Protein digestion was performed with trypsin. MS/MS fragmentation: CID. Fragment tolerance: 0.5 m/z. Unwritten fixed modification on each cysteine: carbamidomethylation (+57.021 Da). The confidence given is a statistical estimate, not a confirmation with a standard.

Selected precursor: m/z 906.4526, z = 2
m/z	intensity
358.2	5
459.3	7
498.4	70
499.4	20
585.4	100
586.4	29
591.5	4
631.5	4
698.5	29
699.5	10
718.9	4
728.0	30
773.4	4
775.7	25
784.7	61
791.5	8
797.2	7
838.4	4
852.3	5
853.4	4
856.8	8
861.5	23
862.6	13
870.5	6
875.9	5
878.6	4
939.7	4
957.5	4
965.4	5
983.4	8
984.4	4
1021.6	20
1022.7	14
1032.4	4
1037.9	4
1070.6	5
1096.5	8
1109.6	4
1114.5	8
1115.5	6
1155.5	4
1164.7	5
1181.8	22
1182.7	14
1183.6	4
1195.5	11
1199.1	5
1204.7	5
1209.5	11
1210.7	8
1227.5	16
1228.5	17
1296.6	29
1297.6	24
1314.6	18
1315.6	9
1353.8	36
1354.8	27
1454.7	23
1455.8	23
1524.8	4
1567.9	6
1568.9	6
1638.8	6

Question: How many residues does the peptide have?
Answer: 15 residues in total.

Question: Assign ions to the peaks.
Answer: 585.4 -> y5, 498.4 -> y4, 784.7 -> y13^2, 1353.8 -> y11, 728.0 -> y12^2, 698.5 -> y6, 586.4 -> y5+i, 1296.6 -> y10, 1354.8 -> y11+i, 1297.6 -> y10+i, 1455.8 -> y12+i, 861.5 -> y7, 1454.7 -> y12, 1181.8 -> y9, 499.4 -> y4+i, 1021.6 -> y8, 1314.6 -> b11, 1227.5 -> b10, 1182.7 -> y9+i, 1022.7 -> y8+i, 862.6 -> y7+i, 1209.5 -> b10-H2O, 699.5 -> y6+i, 1315.6 -> b11+i, 1210.7 -> b10-H2O+i, 1114.5 -> b9, 1096.5 -> b9-H2O, 791.5 -> b7, 459.3 -> b4, 1115.5 -> b9+i, 1568.9 -> y13+i, 1567.9 -> y13, 1164.7 -> y9-NH3, 358.2 -> b3, 1524.8 -> b13, 591.5 -> y9^2, 773.4 -> b7-H2O, 718.9 -> y12-H2O^2

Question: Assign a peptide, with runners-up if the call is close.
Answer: MILTGDCCYLSPLLR
Conf.: confident

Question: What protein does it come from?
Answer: Phospholipid phosphatase-related protein type 1 (Plppr1, Q8BFZ2, Mus musculus), residues 108 to 122; it is shared, with other genes numbering 2.

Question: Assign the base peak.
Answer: Assignment for m/z 585.4: y5, i.e. the last 5 residues (SPLLR), charge 1+.

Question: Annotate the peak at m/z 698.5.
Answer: m/z 698.5 is labelled y6, which refers to the last 6 residues (LSPLLR), charge 1+.